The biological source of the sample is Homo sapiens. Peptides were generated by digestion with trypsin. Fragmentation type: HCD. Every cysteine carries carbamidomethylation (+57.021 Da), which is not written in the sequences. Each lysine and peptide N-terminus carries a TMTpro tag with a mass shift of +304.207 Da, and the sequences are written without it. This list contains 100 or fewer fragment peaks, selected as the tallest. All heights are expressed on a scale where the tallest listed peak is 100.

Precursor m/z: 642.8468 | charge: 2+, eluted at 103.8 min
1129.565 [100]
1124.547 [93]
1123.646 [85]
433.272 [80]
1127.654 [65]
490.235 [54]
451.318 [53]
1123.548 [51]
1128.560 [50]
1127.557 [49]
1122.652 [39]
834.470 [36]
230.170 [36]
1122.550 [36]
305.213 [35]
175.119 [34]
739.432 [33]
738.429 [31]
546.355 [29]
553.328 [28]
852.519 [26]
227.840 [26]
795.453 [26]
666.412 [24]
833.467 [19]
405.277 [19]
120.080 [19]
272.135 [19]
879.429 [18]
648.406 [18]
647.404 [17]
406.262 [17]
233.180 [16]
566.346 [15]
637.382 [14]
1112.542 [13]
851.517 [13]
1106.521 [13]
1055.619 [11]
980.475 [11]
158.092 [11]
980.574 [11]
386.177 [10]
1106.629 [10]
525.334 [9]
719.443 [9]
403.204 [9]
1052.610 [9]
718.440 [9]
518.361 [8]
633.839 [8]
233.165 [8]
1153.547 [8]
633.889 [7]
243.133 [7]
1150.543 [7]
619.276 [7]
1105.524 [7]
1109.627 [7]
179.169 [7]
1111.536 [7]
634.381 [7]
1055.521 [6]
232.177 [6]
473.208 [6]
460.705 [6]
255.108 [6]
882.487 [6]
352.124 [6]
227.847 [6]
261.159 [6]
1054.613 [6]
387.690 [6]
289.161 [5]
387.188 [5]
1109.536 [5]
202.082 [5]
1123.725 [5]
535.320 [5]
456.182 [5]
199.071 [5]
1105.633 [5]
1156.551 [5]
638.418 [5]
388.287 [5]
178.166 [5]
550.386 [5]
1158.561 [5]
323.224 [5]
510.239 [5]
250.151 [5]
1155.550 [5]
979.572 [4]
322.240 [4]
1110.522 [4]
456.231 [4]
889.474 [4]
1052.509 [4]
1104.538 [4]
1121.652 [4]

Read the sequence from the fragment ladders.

Precursor at m/z 642.8468 and 2+, hence neutral mass 1283.679 Da.

y series (read from the C-terminus; start 19.018, water plus a proton):
y1 175.119: +156.101 = R
y2 289.161: +114.042 = N
y3 403.204: +114.043 = N
y4 490.235: +87.031 = S
y5 619.276: +129.041 = E
y7 879.429: +260.153 = a gap (could be F + L/I, in either order)
From the final y ion to the whole peptide (MH+): 405.26 = T with the terminal +304.21

b ions: N-terminus first, starting mass one proton (1.007):
b1 406.262: +405.255 = T with the terminal +304.21
b2 553.328: +147.066 = F
b3 666.412: +113.084 = L/I
b4 795.453: +129.041 = E
b5 882.487: +87.034 = S
From the last b ion up to MH+ less water: 384.19 = an unread stretch

The spectrum is assigned to TFIESNNR, calculated mass 1283.679 Da. Telling L from I takes more than these masses.

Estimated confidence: very strong
Peaks accounted for: y1 = 175.119, y2 = 289.161, y3 = 403.204, y4 = 490.235, y5 = 619.276, y7 = 879.429, b1 = 406.262, b2 = 553.328, b3 = 666.412, b4 = 795.453, b5 = 882.487, y1-NH3 = 158.092, y2-NH3 = 272.135, y3-NH3 = 386.177, y4-NH3 = 473.208, b2-H2O = 535.320, b3-H2O = 648.406, a2 = 525.334, a3 = 638.418, parent-H2O²⁺ = 633.839, immonium F = 120.080, tag ion = 305.213